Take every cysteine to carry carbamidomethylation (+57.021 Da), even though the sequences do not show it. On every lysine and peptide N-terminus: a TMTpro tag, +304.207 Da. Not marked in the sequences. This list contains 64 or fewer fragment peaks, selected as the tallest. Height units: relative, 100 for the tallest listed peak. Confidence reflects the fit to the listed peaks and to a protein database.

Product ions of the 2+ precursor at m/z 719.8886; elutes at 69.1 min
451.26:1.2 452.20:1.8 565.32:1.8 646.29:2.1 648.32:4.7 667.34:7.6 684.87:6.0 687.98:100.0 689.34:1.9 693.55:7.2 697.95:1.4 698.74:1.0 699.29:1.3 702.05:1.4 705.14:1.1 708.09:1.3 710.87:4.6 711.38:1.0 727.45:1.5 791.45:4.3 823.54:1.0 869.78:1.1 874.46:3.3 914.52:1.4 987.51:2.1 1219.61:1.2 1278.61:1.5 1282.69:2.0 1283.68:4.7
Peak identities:
m/z 648.32: y6
m/z 874.46: y8
m/z 987.51: y9
m/z 565.32: b2
m/z 791.45: b4
m/z 710.87: prec-H2O(2+)
Peptide matches:
* M[Oxidation]LPEPFTAGR [90%]
Precursor error: +1.1 ppm | Share of listed intensity explained: 12% | Bond coverage: 3 of 9 | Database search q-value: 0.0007 | Species: Streptomyces formicae

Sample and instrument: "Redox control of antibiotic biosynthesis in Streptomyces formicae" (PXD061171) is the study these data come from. Sample from Streptomyces formicae. Digestion of the proteins employed trypsin. The peptide ions were fragmented by CID; the mass spectrometer was Orbitrap Eclipse. Fragment m/z values are accurate only to about 0.5.